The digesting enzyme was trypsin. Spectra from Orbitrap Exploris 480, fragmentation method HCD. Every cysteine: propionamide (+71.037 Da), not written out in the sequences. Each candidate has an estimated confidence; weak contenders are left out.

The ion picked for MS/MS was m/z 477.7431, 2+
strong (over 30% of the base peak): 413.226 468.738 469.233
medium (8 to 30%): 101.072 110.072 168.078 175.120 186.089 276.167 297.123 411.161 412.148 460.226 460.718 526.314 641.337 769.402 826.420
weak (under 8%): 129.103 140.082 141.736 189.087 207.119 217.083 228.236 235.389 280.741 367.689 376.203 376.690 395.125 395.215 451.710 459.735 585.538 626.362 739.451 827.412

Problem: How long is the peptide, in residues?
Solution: A total of 8 residues.

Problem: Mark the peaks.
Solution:
  101.07 a1
  110.07 imm H
  168.08 b2-H2O
  175.12 y1
  186.09 b2
  276.17 y2
  297.12 b3-NH3
  376.20 y6-H2O++
  376.69 y6-NH3++
  395.22 y3-H2O
  411.16 b4-H2O
  412.15 b4-NH3
  413.23 y3
  468.74 precursor-H2O++
  469.23 precursor-NH3++
  526.31 y4
  641.34 y5
  769.40 y6
  826.42 y7

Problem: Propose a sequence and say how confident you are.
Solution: {"QGQDIHTR": "99%"}

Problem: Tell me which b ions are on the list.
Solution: b2.

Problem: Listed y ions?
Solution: y1, y2, y3, y4, y5, y6 and y7.

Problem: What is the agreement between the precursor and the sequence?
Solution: Taking 477.7412 as the calculated m/z, the error equals +3.9 ppm.